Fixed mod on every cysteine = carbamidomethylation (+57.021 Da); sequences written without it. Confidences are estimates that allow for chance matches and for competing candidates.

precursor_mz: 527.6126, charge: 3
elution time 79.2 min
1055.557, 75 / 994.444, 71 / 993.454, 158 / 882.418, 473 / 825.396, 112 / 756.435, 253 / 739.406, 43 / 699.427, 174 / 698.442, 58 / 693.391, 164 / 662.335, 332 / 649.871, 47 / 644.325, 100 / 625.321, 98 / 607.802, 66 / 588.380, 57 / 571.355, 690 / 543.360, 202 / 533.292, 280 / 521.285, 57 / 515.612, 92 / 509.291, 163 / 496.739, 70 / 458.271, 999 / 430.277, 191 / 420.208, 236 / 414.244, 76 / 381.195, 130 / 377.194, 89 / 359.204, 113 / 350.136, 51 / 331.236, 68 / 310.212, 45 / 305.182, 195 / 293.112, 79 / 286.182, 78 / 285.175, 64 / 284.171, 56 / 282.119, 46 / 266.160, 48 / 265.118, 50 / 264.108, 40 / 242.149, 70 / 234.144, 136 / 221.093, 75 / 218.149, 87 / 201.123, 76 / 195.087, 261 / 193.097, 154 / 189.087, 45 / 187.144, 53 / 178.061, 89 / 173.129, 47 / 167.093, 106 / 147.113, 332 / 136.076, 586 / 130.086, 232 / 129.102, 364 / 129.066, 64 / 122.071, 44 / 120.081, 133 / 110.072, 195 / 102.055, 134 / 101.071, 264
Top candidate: RTTVLQGYEIDASK (99%)
Modified residues: none
Theoretical neutral mass: 1579.8206 Da
Intensity explained: 72%
Backbone bonds with an ion: 11 of 13
Species: Homo sapiens
Precursor neutral mass: 1579.816 Da
Residues whose order the peaks leave open: R1-T3
Peaks accounted for:
m/z 101.07: immonium Q
m/z 102.06: immonium E
m/z 129.10: y1-H2O
m/z 130.09: y1-NH3
m/z 136.08: immonium Y
m/z 147.11: y1
m/z 173.13: int. TV-CO
m/z 193.10: int. GY-CO
m/z 201.12: int. TV
m/z 221.09: int. GY
m/z 234.14: y2
m/z 242.15: int. LQ
m/z 265.12: int. YE-CO
m/z 286.18: b5²⁺
m/z 293.11: int. YE
m/z 305.18: y3
m/z 350.14: int. GYE
m/z 359.20: b3
m/z 420.21: y4
m/z 430.28: a4
m/z 458.27: b4
m/z 496.74: y9-H2O²⁺
m/z 533.29: y5
m/z 543.36: a5
m/z 571.36: b5
m/z 644.33: y6-H2O
m/z 662.34: y6
m/z 739.41: b7-NH3
m/z 756.44: b7
m/z 825.40: y7
m/z 882.42: y8
m/z 993.45: y9-NH3

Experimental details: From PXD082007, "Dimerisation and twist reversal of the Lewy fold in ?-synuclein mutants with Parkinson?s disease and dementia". Organism of origin: Homo sapiens. Sample details: material: brain; extract: sarkosyl-insoluble fraction; clinical group: Parkinson's disease; method: label-free LC-MS/MS, Q Exactive Plus. Enzyme: trypsin. The data were collected using HCD fragmentation.